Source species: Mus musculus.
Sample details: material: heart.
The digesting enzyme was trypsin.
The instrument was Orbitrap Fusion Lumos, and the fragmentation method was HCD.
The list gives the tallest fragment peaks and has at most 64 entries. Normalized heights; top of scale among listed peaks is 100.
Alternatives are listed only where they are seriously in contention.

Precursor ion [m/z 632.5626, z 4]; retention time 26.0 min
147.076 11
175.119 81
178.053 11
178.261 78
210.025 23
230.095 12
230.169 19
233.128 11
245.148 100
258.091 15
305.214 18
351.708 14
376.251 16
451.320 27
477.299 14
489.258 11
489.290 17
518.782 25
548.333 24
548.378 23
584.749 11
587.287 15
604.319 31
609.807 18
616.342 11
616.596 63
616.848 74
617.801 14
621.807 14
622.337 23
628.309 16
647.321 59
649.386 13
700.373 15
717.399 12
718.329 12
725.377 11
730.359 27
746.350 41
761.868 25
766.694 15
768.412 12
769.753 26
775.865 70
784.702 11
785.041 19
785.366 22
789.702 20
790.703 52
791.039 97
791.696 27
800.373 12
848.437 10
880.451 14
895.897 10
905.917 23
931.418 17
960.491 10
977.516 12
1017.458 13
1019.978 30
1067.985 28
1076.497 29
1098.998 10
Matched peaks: {"245.148": "y4²⁺", "175.119": "y1", "775.865": "b11²⁺", "647.321": "b9²⁺", "746.350": "y12²⁺", "604.319": "y5", "1019.978": "b15²⁺", "1076.497": "y18²⁺", "1067.985": "y18-NH3²⁺", "518.782": "b7²⁺", "548.333": "b3", "905.917": "b13²⁺", "785.041": "b18³⁺", "305.214": "intact tag", "489.290": "y4", "931.418": "y15-NH3²⁺", "628.309": "p-NH3⁴⁺", "376.251": "b1", "258.091": "PC[Carbamidomethyl] internal", "587.287": "y5-NH3", "700.373": "y6-NH3", "880.451": "b6", "617.801": "y10²⁺", "477.299": "b2", "1017.458": "y17-NH3²⁺", "649.386": "b4", "230.095": "PC[Carbamidomethyl]-CO internal", "977.516": "y8", "717.399": "y6", "489.258": "y8²⁺", "1098.998": "b17²⁺", "960.491": "y8-NH3", "895.897": "y14-NH3²⁺"}
What it could be:
1. [TMTpro]-ATATAC[Carbamidomethyl]RPC[Carbamidomethyl]PC[Carbamidomethyl]PYIDASRR	high
Modifications: a TMTpro tag on the N-terminus, carbamidomethylation on C6, carbamidomethylation on C9 and carbamidomethylation on C11; Calculated mass: 2526.2215 Da; Share of listed intensity explained: 51%; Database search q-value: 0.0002; From protein: Basement membrane-specific heparan sulfate proteoglycan core protein (Hspg2, Q05793); Protein positions: 806-824; Species: Mus musculus; Neutral mass: 2526.221 Da; Residues whose order the peaks leave open: A5-C6, P8-C9, P10-C11, P12-Y13, A16-S17